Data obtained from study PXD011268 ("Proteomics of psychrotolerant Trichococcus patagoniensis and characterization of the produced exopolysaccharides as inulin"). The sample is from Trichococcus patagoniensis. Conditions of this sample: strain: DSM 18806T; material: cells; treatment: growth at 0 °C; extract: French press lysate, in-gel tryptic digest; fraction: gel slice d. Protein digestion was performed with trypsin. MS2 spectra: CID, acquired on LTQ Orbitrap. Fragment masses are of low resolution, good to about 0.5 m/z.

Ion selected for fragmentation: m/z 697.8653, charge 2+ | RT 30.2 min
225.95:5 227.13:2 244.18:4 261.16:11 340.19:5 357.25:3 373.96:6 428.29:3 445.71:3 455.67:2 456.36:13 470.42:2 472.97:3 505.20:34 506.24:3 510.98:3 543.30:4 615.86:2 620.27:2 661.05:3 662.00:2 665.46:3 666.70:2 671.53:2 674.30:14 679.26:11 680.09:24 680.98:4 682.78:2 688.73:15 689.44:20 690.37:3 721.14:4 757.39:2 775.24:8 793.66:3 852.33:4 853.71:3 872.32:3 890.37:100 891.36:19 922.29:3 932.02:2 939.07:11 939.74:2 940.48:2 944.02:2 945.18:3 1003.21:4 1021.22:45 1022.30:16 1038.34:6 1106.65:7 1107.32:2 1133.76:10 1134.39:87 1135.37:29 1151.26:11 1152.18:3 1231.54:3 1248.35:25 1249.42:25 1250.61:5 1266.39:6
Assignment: SRLVSMTDMLNK
Probability correct: 0.99
Molecular formula: C57H103N17O19S2; Precursor mass error: +7.4 ppm; Explained intensity: 73%; Bond coverage: 10 of 11; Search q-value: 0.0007; Protein: Fructose-bisphosphate aldolase (C8U37_11733, A0A2T5IF45); Taxon: Trichococcus patagoniensis
Fragment assignments: 890.37 b8; 1134.39 b10; 1021.22 b9; 505.20 y4; 1135.37 b10 13C; 1248.35 b11; 891.36 b8 13C; 1022.30 b9 13C; 688.73 precursor-H2O²⁺; 674.30 b6; 456.36 b4; 1151.26 y10; 261.16 y2; 939.07 y8; 775.24 b7; 373.96 y3; 1038.34 y9; 225.95 b2-H2O; 340.19 b3-NH3; 721.14 y6; 543.30 b5; 852.33 y7; 1003.21 b9-H2O; 1231.54 b11-NH3; 922.29 y8-NH3; 1152.18 y10 13C; 872.32 b8-H2O; 506.24 y4 13C; 620.27 y5